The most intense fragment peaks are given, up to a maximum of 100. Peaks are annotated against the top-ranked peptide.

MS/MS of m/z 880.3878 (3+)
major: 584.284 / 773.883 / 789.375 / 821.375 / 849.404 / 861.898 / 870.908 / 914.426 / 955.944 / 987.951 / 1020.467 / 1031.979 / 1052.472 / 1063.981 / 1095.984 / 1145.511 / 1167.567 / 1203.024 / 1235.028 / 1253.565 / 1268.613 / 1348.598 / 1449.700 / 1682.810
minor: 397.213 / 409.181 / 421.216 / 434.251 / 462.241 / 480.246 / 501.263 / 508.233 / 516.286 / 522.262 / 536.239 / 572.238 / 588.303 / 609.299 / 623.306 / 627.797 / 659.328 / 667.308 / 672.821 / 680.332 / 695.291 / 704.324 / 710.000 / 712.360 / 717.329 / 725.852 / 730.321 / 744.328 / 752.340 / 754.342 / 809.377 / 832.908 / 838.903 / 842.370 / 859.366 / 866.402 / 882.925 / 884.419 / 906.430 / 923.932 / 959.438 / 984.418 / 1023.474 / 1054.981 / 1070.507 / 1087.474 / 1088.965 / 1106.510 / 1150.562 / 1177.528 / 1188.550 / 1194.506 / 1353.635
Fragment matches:
409.18: y3 +DM[Oxidation]K
572.24: y4 +Y
744.33: y6 +AT
704.32: y12 2+
821.38: y14 2+ +AY
870.91: y15 2+ +V
914.43: y16 2+ +S
987.95: y17 2+ +M[Oxidation]
1052.47: y18 2+ +E
1095.98: y19 2+ +S
1235.03: y21 2+ +DY
536.24: b5
680.33: y6-CH4SO
789.38: y14-CH4SO 2+
861.90: y15-H2O 2+
955.94: y17-CH4SO 2+
1020.47: y18-CH4SO 2+
1063.98: y19-CH4SO 2+
1087.47: y19-NH3 2+
1203.02: y21-CH4SO 2+
Putative IDs:
* GLDYSEM[Oxidation]SVAYRPSHADATYDM[Oxidation]K, 99%
Modifications: oxidation on M7 and oxidation on M22; Precursor mass error: +3.8 ppm; Explained intensity: 43%; Backbone bonds with an ion: 11 of 22; Residues the ladder does not order: G1-L2, D3-Y4, A10-Y11, R12-D17, A18-T19, D21-K23

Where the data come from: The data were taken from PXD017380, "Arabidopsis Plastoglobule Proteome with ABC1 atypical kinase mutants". This sample is of Arabidopsis thaliana origin. Conditions of this sample: strain: Col-0; time: 2.5 weeks growth; medium: soil, 16 hour photoperiod. Digestion protease: trypsin. MS instrument: Q Exactive.